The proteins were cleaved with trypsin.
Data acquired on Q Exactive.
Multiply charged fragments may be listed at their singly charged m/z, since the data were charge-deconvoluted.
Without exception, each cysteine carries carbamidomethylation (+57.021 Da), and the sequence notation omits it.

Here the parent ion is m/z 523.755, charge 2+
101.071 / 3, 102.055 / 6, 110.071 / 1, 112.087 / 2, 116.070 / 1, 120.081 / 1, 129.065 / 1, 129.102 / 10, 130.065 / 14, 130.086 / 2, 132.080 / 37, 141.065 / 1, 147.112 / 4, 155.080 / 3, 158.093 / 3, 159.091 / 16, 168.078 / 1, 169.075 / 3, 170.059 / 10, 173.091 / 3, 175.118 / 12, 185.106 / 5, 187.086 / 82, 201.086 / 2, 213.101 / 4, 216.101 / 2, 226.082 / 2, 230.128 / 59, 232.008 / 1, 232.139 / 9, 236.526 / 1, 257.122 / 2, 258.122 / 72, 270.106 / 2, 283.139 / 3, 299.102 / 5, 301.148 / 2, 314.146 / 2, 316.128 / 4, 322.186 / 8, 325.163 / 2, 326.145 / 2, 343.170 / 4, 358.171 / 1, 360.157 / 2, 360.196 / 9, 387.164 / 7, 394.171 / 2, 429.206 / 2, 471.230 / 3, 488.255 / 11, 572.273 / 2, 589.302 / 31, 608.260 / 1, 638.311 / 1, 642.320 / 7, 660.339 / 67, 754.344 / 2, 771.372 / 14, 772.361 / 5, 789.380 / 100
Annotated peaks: y7 (789.380), b2 (258.122), y6 (660.339), a2 (230.128), y5 (589.302), Imm-W (159.091), y7-H2O (771.372), y1 (175.118), y4 (488.255), y2 (232.139), y3 (360.196), b3 (387.164), Imm-E (102.055), y7-NH3 (772.361), y3-NH3 (343.170), int. WE (316.128), y1-NH3 (158.093), int. AT (173.091), Imm-Q (101.071), y4-NH3 (471.230), int. ATQ-H2O (283.139), int. AT-H2O (155.080), Imm-R-NH3 (112.087), int. QQG (314.146), int. ATQ (301.148), int. EA (201.086), int. ATQQ (429.206), int. QQ (257.122), y5-NH3 (572.273), int. TQQ (358.171)
Assignment: AWEATQQGR (confident, 99%)
Mods: none | Formula: C44H67N15O15 | Share of listed intensity explained: 68% | Bonds covered: 7 of 8 | Precursor neutral mass: 1045.495 Da | Order taken from the database: A1-W2